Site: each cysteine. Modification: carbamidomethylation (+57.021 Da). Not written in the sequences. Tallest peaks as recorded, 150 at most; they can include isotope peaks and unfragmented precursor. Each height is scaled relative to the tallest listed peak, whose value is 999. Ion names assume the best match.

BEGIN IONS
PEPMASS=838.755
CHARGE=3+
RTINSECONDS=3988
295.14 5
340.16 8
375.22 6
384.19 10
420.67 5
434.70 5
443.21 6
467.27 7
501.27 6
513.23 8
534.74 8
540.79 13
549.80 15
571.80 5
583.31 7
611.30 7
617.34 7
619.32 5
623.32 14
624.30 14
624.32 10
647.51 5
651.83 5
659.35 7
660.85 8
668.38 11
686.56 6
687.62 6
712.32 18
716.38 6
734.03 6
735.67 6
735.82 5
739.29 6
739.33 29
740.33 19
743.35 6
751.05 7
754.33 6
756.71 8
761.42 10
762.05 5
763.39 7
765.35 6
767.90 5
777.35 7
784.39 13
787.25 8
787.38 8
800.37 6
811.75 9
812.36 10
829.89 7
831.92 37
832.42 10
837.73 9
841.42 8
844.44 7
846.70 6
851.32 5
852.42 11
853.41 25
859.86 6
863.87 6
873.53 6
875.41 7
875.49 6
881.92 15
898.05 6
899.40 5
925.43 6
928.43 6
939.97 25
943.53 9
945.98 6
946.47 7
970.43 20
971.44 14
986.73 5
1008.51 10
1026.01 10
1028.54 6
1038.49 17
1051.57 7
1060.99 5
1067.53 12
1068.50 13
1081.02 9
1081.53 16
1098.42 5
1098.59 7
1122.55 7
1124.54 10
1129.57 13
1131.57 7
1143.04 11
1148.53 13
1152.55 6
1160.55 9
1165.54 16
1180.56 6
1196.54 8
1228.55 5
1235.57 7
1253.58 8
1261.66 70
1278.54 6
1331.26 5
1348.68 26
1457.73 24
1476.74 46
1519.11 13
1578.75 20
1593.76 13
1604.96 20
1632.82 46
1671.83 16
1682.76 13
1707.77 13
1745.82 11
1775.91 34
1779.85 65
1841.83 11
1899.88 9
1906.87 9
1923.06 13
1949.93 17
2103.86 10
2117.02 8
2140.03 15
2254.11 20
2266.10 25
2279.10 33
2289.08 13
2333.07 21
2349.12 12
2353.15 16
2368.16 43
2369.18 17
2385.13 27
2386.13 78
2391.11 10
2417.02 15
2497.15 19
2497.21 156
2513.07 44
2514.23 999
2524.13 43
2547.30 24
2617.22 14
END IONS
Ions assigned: [(540.79, "b10-H2O^2"), (549.80, "b10^2"), (624.30, "y5"), (739.33, "y6"), (740.33, "y6 iso1"), (761.42, "b7"), (777.35, "y12^2"), (812.36, "y13-NH3^2"), (831.92, "b14^2"), (832.42, "b14^2 iso1"), (852.42, "y7"), (943.53, "b9-H2O"), (945.98, "b16^2"), (1038.49, "y8"), (1098.59, "b10"), (1148.53, "y9-H2O"), (1235.57, "y10-H2O"), (1253.58, "y10"), (1261.66, "b11"), (1348.68, "b12"), (1476.74, "b13"), (1775.91, "b15"), (2289.08, "y19"), (2368.16, "b20"), (2369.18, "b20 iso1"), (2386.13, "y20"), (2514.23, "prec")]
Putative peptide: KPGLYTTISHYSQWIDKTM(+15.99)TQ
ID confidence: 90%
Explained intensity: 50%; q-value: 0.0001; Observed mass: 2513.243 Da; Stretches of unproven order: G3-T7, I8-S9, K17-T20

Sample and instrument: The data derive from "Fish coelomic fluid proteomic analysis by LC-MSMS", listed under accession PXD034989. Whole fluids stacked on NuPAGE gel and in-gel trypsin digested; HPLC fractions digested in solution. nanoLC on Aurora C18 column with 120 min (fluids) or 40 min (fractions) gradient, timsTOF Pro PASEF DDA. Proteolysis: trypsin. MS used: timsTOF Pro.